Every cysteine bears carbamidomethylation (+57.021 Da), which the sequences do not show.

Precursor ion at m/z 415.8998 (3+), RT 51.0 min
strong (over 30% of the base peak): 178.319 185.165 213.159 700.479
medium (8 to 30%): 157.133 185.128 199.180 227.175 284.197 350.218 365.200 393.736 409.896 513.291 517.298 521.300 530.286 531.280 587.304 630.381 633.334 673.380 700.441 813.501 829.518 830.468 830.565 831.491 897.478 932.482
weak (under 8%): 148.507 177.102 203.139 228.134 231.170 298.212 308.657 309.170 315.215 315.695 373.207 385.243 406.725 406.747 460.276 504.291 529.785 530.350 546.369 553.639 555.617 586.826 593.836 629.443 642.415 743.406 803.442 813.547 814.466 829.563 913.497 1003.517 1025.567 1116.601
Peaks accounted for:
- y4+, 460.276
- y5+, 517.298
- y6+, 630.381
- y6++, 315.695
- y9+, 913.497
- y10++, 521.300
- z3+, 315.215
- z7+, 743.406
- z9+, 897.478
- z10+, 1025.567
- z10++, 513.291
- z11++, 586.826
- b6++, 308.657
- b7++, 365.200
- c3+, 350.218
- c5+, 504.291
- c6+, 633.334
- c8+, 803.442
- c9+, 932.482
- c10+, 1003.517
- c11+, 1116.601
- a2+, 177.102
- precursor-H2O+++, 409.896
Possible sequences:
1. GFKGPELGEALK: 70%
2. GFKGPELGEAIK: 30%
Neutral mass: 1244.678 Da

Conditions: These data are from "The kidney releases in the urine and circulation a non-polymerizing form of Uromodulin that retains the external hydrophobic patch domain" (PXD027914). Sample conditions: organism: Homo sapiens; method: Orbitrap Fusion Lumos, trypsin digest, EThcD. enzyme=trypsin. Fragmentation mode: EThcD.